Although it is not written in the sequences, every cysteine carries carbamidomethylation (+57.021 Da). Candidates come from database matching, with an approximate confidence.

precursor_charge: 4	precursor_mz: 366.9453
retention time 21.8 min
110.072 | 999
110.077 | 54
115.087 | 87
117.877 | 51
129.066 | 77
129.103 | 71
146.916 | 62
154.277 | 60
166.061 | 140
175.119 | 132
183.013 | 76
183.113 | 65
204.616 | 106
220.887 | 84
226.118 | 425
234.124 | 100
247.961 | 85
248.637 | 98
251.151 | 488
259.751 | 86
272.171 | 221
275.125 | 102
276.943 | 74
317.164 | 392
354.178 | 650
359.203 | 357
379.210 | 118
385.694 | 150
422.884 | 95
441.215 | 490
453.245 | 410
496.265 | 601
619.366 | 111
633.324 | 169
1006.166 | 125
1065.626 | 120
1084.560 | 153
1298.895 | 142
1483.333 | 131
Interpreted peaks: 110.072 is imm H, 354.178 is b3, 496.265 is y4, 441.215 is y7-17^2, 226.118 is b2, 453.245 is b4, 317.164 is y5^2, 359.203 is y3, 272.171 is y2, 633.324 is y5, 385.694 is y6^2, 175.119 is y1, 379.210 is internal IQH, 275.125 is internal HH, 248.637 is y4^2
Best hit: PQQVIQHHHSPR picked at isotope +1
Est. probability: 90%
PTMs: none | Elemental formula: C63H98N24O17 | Calculated mass: 1462.7542 Da | Intensity explained: 67% | Bonds covered: 9 of 11 | Taxon: Homo sapiens | Observed mass: 1463.752 Da (M+1 peak) | Residues whose order the peaks leave open: P1-Q2, I5-Q6

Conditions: The biological source of the sample is Homo sapiens. For digestion, trypsin was used. Peptides were fragmented with HCD.